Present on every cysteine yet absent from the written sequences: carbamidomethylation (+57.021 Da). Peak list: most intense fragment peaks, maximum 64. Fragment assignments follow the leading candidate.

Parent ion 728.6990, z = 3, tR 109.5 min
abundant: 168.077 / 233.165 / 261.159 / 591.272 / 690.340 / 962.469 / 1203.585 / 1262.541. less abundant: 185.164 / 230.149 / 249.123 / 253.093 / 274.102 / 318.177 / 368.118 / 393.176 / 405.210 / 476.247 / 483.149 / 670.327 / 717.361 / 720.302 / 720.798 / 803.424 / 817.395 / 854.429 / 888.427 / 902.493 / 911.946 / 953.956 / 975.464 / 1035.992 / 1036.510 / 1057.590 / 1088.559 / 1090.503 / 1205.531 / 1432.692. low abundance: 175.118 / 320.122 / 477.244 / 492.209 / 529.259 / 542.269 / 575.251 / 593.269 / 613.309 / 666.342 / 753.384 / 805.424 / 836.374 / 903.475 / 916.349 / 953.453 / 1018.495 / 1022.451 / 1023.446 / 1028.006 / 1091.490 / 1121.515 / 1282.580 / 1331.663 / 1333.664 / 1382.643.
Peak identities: 318.177 [y3+ +GNK], 405.210 [y4+ +S], 476.247 [y5+ +A], 591.272 [y6+ +D], 690.340 [y7+ +V], 803.424 [y8+ +L], 902.493 [y9+ +V], 1088.559 [y11+ +GE], 1203.585 [y12+ +N(+0.98)], 1331.663 [y13+ +K], 666.342 [y13++], 854.429 [y17++], 911.946 [y18++ +D], 1035.992 [y20++ +FT], 261.159 [b2+ +IF], 1282.580 [b12+], 962.469 [b19++], 817.395 [y16-NH3++], 953.453 [b19-H2O++], 953.956 [b19-NH3++], 233.165 [a2+], 230.149 [int(TK)], 249.123 [int(FT)], 274.102 [int(TDG)], 320.122 [int(DGF)]
ID: IFTDGFATKN(+0.98)GEVLVDASGNK - 0.99
PTMs: deamidation on N10
Molecular formula: C96H150N24O34
Monoisotopic mass: 2183.0746 Da
Matched intensity: 52%
Bonds covered: 15 of 20
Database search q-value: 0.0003
Source protein: PA14 domain-containing protein (Bd3184, Q6MIH4)
Residues: 122-142
Residues the ladder does not order: G5-T8, G11-E12, N20-K21

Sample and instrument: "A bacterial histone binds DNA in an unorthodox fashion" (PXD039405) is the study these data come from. Recorded for this sample: organism: Bdellovibrio bacteriovorus; material: cells; extract: whole cell extract; method: Q Exactive, HCD, 120 min gradient. Cleavage enzyme: trypsin. Fragmented using HCD.